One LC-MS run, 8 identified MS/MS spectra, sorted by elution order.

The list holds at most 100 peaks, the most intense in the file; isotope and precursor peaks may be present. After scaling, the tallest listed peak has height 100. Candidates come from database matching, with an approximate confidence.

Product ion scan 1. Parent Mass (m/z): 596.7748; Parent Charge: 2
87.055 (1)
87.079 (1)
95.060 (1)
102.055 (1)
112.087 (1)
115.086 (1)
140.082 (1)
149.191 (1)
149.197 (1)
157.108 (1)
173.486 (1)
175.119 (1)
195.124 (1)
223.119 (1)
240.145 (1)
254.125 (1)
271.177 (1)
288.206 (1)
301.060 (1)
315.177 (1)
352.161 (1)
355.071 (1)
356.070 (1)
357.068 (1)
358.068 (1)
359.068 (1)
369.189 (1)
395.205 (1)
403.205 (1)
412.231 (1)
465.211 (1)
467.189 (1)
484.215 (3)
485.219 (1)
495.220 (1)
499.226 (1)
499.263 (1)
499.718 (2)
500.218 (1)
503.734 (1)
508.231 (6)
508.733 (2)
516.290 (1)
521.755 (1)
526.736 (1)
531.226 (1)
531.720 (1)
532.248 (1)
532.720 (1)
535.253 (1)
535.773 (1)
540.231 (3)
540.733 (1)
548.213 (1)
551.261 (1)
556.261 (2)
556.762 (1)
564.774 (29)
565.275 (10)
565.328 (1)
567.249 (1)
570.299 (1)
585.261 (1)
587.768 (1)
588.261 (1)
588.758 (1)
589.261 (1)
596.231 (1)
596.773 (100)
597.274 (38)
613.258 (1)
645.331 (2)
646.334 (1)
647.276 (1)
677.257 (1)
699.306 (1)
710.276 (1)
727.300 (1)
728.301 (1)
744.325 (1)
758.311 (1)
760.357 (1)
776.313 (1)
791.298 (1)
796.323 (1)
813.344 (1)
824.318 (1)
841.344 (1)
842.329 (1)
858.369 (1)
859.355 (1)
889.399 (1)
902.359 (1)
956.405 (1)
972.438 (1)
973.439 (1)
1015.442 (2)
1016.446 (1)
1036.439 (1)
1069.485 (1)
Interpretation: RM(ox)EDENNRL
Estimated probability: 0.90
Explained peaks: y_2 +RL 288.206; y_4 +NN 516.290; y_5 +E 645.331; y_6 +D 760.357; y_7 +E 889.399; y_8 +M(ox) 1036.439; b_4 548.213; b_5 +E 677.257; b_6 +N 791.298; b_8 2+ +NR 531.226; y_2-NH3 271.177; y_4-NH3 499.263; y_8-CH4SO 972.438; b_2-CH4SO 240.145; b_3-CH4SO 369.189; b_4-CH4SO 484.215; b_5-CH4SO 613.258; b_6-CH4SO 727.300; b_7-CH4SO 841.344; p-CH4SO 2+ 564.774; p-H2O 2+ 587.768; p-NH3 2+ 588.261; p 2+ 596.773; imm(N) 87.055; imm(E) 102.055; imm(R-NH3) 112.087; b_4-CH4SO 13C 485.219; p-CH4SO 2+ 13C 565.275; p-NH3 2+ 13C 588.758; p-NH3 2+ 13C2 589.261; p 2+ 13C 597.274; y_5 13C 646.334; b_6-CH4SO 13C 728.301; y_8-CH4SO 13C 973.439

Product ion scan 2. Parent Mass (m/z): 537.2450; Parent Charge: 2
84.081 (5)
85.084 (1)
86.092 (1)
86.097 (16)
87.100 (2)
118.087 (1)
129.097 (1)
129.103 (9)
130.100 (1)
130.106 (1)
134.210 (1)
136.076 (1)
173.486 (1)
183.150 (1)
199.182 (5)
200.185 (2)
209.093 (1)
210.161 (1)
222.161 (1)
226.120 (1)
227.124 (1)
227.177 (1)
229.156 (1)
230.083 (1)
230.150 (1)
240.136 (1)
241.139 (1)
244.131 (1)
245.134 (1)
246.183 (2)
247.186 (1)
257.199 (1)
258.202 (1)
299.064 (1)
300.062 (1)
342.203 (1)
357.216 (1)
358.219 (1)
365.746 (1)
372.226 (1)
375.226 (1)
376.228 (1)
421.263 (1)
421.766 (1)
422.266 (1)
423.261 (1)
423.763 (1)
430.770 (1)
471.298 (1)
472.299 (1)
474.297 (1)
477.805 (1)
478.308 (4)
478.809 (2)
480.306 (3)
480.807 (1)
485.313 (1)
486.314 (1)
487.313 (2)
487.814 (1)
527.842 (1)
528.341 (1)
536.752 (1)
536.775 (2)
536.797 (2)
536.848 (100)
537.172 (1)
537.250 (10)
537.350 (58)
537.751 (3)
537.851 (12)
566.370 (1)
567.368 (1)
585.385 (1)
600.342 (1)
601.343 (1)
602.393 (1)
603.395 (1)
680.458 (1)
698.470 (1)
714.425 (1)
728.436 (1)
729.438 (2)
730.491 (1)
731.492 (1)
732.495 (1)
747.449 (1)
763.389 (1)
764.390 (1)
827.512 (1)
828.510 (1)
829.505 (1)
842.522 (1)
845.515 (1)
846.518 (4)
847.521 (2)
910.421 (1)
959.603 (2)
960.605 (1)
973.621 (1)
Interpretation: YM(ox)GETETKV
Estimated probability: 0.90
Explained peaks: y_1 +V 118.087; y_2 +K 246.183; y_7 763.389; y_8 +M(ox) 910.421; y_2-NH3 229.156; p 2+ 537.250; imm(K-NH3) 84.081; imm(Y) 136.076; imm(K-NH3) 13C 85.084; y_2 13C 247.186; p 2+ 13C 537.751; y_7 13C 764.390
Likely interfering peptide: ILDKKVEKV (2+), giving b_2 227.177; b_3 342.203; y_3 375.226; y_4 474.297; y_5 602.393; y_6 730.491; y_7 845.515

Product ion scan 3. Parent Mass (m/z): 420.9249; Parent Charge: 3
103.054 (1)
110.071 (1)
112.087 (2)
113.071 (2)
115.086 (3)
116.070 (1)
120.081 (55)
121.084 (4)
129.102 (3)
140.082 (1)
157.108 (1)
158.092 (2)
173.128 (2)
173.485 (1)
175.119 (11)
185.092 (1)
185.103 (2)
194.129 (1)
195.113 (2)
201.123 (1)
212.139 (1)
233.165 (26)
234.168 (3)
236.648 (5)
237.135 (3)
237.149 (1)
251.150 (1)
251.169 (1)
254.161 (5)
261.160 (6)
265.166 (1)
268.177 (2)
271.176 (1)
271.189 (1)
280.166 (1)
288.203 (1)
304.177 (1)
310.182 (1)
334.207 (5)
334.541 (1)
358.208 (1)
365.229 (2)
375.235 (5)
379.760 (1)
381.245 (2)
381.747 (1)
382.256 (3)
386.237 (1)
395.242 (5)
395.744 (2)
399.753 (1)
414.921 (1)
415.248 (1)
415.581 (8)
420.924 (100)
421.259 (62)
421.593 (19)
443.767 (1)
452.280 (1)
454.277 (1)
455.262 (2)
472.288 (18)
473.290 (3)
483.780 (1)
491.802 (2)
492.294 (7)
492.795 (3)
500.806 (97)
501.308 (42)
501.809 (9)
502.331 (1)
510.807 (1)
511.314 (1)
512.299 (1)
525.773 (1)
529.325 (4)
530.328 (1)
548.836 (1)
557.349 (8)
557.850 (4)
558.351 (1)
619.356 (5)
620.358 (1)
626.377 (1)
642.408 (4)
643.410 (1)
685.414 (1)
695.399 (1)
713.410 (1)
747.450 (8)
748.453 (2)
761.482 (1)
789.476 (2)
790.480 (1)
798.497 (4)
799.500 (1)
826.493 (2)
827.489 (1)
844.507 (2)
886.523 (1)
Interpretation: FLPRKFPSLR
Estimated probability: 0.99
Explained peaks: y_1 +R 175.119; y_2 +L 288.203; y_3 +S 375.235; y_4 +P 472.288; y_4 2+ 236.648; y_5 +F 619.356; y_5 2+ 310.182; y_6 +K 747.450; y_7 2+ +R 452.280; y_8 2+ +P 500.806; y_8 3+ 334.207; y_9 2+ +L 557.349; b_2 +FL 261.160; b_3 +P 358.208; b_5 +RK 642.408; b_6 +F 789.476; b_6 2+ 395.242; b_7 +P 886.523; b_7 2+ 443.767; y_1-H2O 157.108; y_1-NH3 158.092; y_2-NH3 271.176; y_4-H2O 454.277; y_4-NH3 455.262; y_8-H2O 2+ 491.802; y_8-NH3 2+ 492.294; y_9-NH3 2+ 548.836; b_6-H2O 2+ 386.237; a_2 233.165; a_6 761.482; p-H2O 3+ 414.921; p-NH3 3+ 415.248; p 3+ 420.924; int SL-CO 173.128; int PS 185.092; int SL 201.123; int PR 254.161; int PRK 382.256; int PRKF 529.325; int PRKFP 626.377; int PRKFPS 713.410; imm(R-NH3) 112.087; imm(F) 120.081; imm(F) 13C 121.084; a_2 13C 234.168; y_4 2+ 13C 237.149; y_8 3+ 13C 334.541; b_6 2+ 13C 395.744; p 3+ 13C 421.259; p 3+ 13C2 421.593; y_4 13C 473.290; y_8-NH3 2+ 13C 492.795; y_8 2+ 13C 501.308; y_8 2+ 13C2 501.809; int PRKF 13C 530.328; y_9 2+ 13C 557.850; y_9 2+ 13C2 558.351; y_5 13C 620.358; b_5 13C 643.410; y_6 13C 748.453; b_6 13C 790.480

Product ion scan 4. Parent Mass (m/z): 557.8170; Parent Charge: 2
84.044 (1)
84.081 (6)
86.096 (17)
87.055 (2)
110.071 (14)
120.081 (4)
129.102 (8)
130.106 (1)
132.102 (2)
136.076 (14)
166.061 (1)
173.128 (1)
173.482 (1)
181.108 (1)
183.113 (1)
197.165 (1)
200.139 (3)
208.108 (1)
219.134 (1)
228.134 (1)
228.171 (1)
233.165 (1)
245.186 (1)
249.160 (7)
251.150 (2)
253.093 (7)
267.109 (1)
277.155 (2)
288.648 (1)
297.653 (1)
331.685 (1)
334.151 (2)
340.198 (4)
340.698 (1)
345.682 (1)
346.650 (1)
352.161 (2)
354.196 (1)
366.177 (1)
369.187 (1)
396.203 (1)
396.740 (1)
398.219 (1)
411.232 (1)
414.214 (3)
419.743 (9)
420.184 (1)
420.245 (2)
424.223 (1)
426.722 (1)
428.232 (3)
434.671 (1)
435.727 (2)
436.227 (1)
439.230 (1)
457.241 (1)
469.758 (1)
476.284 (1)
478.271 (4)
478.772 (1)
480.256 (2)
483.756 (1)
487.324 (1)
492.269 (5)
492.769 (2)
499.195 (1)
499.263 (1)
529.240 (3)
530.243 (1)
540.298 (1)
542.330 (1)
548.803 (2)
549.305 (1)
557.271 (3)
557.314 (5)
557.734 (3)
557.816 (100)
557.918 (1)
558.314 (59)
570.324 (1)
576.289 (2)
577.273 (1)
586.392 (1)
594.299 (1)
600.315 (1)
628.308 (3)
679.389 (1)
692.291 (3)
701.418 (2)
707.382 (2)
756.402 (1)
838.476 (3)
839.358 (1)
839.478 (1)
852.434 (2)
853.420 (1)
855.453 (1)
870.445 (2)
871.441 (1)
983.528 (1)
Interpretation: YLHDVKNIL
Estimated probability: 0.99
Explained peaks: y_1 +L 132.102; y_2 +I 245.186; y_4 +KN 487.324; y_5 +V 586.392; y_6 +D 701.418; y_7 +H 838.476; y_7 2+ 419.743; y_8 2+ +L 476.284; b_2 +YL 277.155; b_3 +H 414.214; b_4 +D 529.240; b_5 +V 628.308; b_6 +K 756.402; b_7 +N 870.445; b_7 2+ 435.727; b_8 +I 983.528; b_8 2+ 492.269; y_7-NH3 2+ 411.232; b_3-H2O 396.203; b_7-H2O 852.434; b_7-NH3 853.420; b_7-H2O 2+ 426.722; b_8-NH3 2+ 483.756; a_2 249.160; a_5 600.315; p 2+ 557.816; int NI-CO 200.139; int NI 228.134; int VK 228.171; int LH 251.150; int HD 253.093; int HDV 352.161; int LHD 366.177; int DVKN 457.241; int HDVK 480.256; imm(K-NH3) 84.081; imm(L/I) 86.096; imm(N) 87.055; imm(H) 110.071; imm(Y) 136.076; y_7 2+ 13C 420.245; b_7 2+ 13C 436.227; b_8 2+ 13C 492.769; b_4 13C 530.243; p 2+ 13C 558.314; y_7 13C 839.478; b_7 13C 871.441

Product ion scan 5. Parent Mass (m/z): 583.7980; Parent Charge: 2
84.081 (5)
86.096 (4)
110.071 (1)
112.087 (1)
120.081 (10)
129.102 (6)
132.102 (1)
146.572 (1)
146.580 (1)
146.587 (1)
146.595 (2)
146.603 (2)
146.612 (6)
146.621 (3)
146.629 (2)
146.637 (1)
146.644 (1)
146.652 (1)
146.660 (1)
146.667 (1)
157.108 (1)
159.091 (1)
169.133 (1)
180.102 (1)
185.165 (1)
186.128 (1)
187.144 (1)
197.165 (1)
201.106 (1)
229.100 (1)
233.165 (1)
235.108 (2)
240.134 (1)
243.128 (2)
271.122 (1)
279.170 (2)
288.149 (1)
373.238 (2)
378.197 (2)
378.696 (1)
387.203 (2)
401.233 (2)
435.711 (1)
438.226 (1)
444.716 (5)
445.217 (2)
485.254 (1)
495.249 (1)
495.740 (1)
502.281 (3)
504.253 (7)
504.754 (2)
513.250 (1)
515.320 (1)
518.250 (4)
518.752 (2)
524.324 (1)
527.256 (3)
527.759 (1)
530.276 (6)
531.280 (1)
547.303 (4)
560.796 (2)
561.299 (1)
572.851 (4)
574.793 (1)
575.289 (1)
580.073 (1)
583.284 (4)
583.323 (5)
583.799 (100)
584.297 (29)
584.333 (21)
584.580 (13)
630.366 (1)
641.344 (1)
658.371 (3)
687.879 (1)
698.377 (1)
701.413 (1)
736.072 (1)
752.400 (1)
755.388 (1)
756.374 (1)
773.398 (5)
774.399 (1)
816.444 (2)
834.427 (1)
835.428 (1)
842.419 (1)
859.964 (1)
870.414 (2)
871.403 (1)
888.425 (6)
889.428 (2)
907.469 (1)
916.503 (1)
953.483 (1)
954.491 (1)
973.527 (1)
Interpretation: RMLEKDDFL
Estimated probability: 0.99
Explained peaks: y_1 +L 132.102; y_2 +F 279.170; b_2 +RM 288.149; b_3 +L 401.233; b_4 +E 530.276; b_5 +K 658.371; b_6 +D 773.398; b_6 2+ 387.203; b_7 +D 888.425; b_7 2+ 444.716; b_8 2+ +F 518.250; b_2-NH3 271.122; b_4-NH3 513.250; b_5-NH3 641.344; b_6-H2O 755.388; b_6-NH3 756.374; b_6-H2O 2+ 378.197; b_7-H2O 870.414; b_7-NH3 871.403; b_7-H2O 2+ 435.711; a_3 373.238; a_4 502.281; p-H2O 2+ 574.793; p 2+ 583.799; imm(K-NH3) 84.081; imm(L/I) 86.096; imm(R-NH3) 112.087; imm(F) 120.081; b_6-H2O 2+ 13C 378.696; b_7 2+ 13C 445.217; b_8 2+ 13C 518.752; b_4 13C 531.280; p 2+ 13C 584.297; b_6 13C 774.399; b_7 13C 889.428

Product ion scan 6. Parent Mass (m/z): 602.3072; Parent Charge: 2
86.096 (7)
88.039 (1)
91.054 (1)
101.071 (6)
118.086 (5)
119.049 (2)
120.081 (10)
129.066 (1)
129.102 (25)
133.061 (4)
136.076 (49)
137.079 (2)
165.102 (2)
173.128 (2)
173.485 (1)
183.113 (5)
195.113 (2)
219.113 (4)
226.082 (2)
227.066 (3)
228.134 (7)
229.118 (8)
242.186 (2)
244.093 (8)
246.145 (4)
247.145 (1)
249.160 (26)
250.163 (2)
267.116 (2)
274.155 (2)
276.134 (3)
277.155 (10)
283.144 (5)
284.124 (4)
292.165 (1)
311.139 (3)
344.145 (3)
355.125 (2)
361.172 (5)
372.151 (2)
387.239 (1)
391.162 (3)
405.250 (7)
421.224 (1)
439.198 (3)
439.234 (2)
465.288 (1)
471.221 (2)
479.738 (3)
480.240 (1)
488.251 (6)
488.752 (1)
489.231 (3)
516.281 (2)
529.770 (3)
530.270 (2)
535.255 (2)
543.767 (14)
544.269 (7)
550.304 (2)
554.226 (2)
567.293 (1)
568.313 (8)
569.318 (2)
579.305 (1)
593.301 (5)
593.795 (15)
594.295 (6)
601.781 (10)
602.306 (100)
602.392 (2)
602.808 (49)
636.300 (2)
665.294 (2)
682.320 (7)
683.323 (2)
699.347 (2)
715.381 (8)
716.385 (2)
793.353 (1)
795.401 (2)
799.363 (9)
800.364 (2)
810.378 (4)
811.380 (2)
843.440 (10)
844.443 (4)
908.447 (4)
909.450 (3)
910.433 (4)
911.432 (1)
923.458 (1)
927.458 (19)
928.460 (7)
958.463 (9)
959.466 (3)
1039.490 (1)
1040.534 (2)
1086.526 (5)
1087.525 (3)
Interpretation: YLKYFQDQV
Estimated probability: 0.99
Explained peaks: y_1 +V 118.086; y_2 +Q 246.145; y_3 +D 361.172; y_4 +Q 489.231; y_5 +F 636.300; y_6 +Y 799.363; y_7 +K 927.458; y_8 +L 1040.534; b_2 +YL 277.155; b_3 +K 405.250; b_4 +Y 568.313; b_5 +F 715.381; b_6 +Q 843.440; b_7 +D 958.463; b_7 2+ 479.738; b_8 +Q 1086.526; b_8 2+ 543.767; y_2-H2O 228.134; y_2-NH3 229.118; y_3-NH3 344.145; y_4-H2O 471.221; y_7-NH3 910.433; b_3-H2O 387.239; b_4-H2O 550.304; b_8-NH3 2+ 535.255; a_2 249.160; p-H2O 2+ 593.301; p-NH3 2+ 593.795; p 2+ 602.306; int LK 242.186; int QD 244.093; int FQ 276.134; int YF-CO 283.144; int KY 292.165; int YF 311.139; int QDQ 372.151; int FQD 391.162; int YFQ 439.198; int KYF 439.234; int YFQD 554.226; int KYFQ 567.293; imm(L/I) 86.096; imm(D) 88.039; imm(Q) 101.071; imm(F) 120.081; imm(Y) 136.076; imm(Y) 13C 137.079; a_2 13C 250.163; b_7 2+ 13C 480.240; b_8 2+ 13C 544.269; b_4 13C 569.318; p-NH3 2+ 13C 594.295; p 2+ 13C 602.808; b_5 13C 716.385; y_6 13C 800.364; b_6 13C 844.443; y_7-NH3 13C 911.432; y_7 13C 928.460; b_7 13C 959.466; b_8 13C 1087.525

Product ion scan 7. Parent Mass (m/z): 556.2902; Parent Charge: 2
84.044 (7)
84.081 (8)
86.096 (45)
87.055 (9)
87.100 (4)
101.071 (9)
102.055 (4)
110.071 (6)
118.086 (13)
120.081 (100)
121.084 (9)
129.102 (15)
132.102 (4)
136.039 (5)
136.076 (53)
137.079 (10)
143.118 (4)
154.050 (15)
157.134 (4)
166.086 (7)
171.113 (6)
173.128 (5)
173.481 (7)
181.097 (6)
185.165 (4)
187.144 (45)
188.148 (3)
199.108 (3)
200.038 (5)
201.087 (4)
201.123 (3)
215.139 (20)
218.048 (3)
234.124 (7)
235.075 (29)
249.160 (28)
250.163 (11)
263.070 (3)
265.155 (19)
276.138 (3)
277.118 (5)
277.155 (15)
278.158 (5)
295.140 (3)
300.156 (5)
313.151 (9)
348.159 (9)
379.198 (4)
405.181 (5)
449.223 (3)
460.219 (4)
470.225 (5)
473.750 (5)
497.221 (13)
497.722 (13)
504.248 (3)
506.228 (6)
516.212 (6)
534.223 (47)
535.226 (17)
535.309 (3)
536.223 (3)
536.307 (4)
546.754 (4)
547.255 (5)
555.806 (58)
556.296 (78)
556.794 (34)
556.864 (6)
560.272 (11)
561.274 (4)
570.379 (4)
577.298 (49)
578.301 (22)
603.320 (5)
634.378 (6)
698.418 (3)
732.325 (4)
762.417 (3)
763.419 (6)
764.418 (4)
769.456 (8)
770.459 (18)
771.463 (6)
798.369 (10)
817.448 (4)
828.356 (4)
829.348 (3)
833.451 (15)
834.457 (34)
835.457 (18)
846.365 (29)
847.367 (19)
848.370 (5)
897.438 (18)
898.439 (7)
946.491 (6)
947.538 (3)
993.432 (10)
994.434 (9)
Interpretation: TLVDM(ox)KIEF
Estimated probability: 0.99
Explained peaks: y_1 +F 166.086; y_4 +KIE 536.307; y_6 +DM(ox) 798.369; y_7 +V 897.438; y_7 2+ 449.223; b_2 +TL 215.139; b_7 817.448; b_8 +E 946.491; b_8 2+ 473.750; y_2-H2O 277.118; a_2 187.144; int DM(ox)KI 504.248; imm(E-H2O) 84.044; imm(K-NH3) 84.081; imm(L/I) 86.096; imm(E) 102.055; imm(F) 120.081; imm(L/I) 13C 87.100; imm(F) 13C 121.084; a_2 13C 188.148; y_7 13C 898.439
Likely interfering peptide: SM(ox)IGEPTNFV (2+), giving y_1 118.086; b_2 235.075; y_2 265.155; b_3 348.159; y_3 379.198; b_4 405.181; b_5 534.223; y_5 577.298; b_7 732.325; b_8 846.365; b_9 993.432

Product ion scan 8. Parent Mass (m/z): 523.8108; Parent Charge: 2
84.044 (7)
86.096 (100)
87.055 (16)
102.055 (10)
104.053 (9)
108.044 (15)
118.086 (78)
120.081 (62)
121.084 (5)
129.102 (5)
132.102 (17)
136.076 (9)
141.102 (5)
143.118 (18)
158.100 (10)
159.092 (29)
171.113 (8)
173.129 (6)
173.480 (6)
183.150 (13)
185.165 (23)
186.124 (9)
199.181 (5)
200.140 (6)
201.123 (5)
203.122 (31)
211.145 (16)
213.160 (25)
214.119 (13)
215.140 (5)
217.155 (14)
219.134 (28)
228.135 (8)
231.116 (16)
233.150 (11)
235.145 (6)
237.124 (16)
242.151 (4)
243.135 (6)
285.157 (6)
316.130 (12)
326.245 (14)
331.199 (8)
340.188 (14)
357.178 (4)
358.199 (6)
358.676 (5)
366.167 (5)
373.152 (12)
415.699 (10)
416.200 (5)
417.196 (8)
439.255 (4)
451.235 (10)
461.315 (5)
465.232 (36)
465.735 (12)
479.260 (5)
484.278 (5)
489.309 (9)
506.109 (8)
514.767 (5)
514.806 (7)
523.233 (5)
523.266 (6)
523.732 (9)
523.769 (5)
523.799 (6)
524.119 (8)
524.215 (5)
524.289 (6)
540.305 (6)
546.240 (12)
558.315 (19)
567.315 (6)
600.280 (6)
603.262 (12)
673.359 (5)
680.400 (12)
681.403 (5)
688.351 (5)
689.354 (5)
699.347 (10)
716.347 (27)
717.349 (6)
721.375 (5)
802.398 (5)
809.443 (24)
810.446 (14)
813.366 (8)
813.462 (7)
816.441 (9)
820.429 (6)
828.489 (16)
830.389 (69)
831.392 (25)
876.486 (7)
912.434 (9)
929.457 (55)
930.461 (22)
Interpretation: VILYPLETV
Estimated probability: 0.99
Explained peaks: y_1 +V 118.086; y_2 +T 219.134; y_5 +PLE 558.315; y_6 +Y 721.375; b_2 +VI 213.160; b_3 +L 326.245; b_4 +Y 489.309; b_7 +PLE 828.489; y_2-H2O 201.123; y_5-H2O 540.305; a_2 185.165; a_4 461.315; p-H2O 2+ 514.806; int PLE 340.188; imm(E-H2O) 84.044; imm(L/I) 86.096; imm(E) 102.055; imm(Y) 136.076
Likely interfering peptide: MVWEGLNVV (2+), giving y_2 217.155; b_2 231.116; y_3 331.199; b_3 417.196; b_4 546.240; b_5 603.262; b_6 716.347; b_7 830.389; b_8 929.457

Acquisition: Sample origin: Homo sapiens. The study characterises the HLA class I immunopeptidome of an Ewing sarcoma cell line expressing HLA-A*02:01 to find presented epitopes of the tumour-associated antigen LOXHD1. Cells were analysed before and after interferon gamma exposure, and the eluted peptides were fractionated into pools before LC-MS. Experimental condition: run type: fraction series; strain: SK-N-MC expressing HLA-A*02:01; material: cells; health: Ewing sarcoma; treatment: interferon gamma; dose: 100 IU/mL; time: 24 h; extract: HLA class I peptides (bb7.2 immunoprecipitation); fraction: 1. The peptides were not produced by a protease digestion step. Fragmentation by HCD; spectra measured on Orbitrap Fusion.